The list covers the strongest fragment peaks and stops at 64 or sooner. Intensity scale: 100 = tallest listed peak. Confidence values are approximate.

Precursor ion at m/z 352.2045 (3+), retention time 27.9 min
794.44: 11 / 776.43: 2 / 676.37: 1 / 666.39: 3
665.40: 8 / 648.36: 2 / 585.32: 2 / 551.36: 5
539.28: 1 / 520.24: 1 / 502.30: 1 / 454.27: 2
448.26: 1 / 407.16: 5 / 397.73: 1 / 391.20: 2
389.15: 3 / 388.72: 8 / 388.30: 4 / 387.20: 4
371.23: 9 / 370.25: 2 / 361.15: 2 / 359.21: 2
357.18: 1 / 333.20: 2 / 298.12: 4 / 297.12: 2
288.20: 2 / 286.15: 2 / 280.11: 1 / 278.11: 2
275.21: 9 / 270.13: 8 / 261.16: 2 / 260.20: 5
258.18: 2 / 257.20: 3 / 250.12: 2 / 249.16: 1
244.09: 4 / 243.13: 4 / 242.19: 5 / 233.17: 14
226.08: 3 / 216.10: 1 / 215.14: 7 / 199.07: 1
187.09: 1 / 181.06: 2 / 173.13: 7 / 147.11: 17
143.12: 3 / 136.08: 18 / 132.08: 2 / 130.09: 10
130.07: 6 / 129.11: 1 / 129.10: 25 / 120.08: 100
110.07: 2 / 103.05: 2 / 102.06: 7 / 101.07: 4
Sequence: FIENYLKK
How sure: near certain, 99%
Alternative assignments: none in contention
Chemical formula: C51H79N11O13
Error: +5.5 ppm
Matched intensity: 76%
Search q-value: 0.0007
From protein: ATP synthase subunit K, mitochondrial (ATP19, P81451)
Location: 54-61
Residues the ladder does not order: Y5-L6
Peak labels:
- F immonium, 120.08
- y1-H2O, 129.10
- Y immonium, 136.08
- y1, 147.11
- a2, 233.17
- y6, 794.44
- y1-NH3, 130.09
- y2, 275.21
- y6-H2O++, 388.72
- y5, 665.40
- E immonium, 102.06
- IE-CO internal, 215.14
- y4, 551.36
- LK internal, 242.19
- ENY internal, 407.16
- IE internal, 243.13
- EN internal, 244.09
- ENY-H2O internal, 389.15
- y2-H2O, 257.20
- EN-H2O internal, 226.08
- NY-CO internal, 250.12
- NY internal, 278.11
- y6-H2O, 776.43
- NYL internal, 391.20
- y7++, 454.27
- y5++, 333.20
- b2, 261.16
- y2-NH3, 258.18
- IENY internal, 520.24
- y6++, 397.73
- IEN internal, 357.18
- EN-CO internal, 216.10

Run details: The sample was taken from Saccharomyces cerevisiae. Percoll-gradient purified mitochondria from YPGlyA-grown cells, guanidine lysis, acetone precipitation, tryptic digestion; Evosep One with Orbitrap Exploris 480, DDA positive mode; searches include phosphoadenosine (HKSTY) and phosphorylation variable modifications. Experimental condition: material: mitochondria; genotype: fmp40 deletion; method: Orbitrap Exploris 480, DDA positive mode. Proteolytic enzyme: trypsin. The fragmentation method was HCD.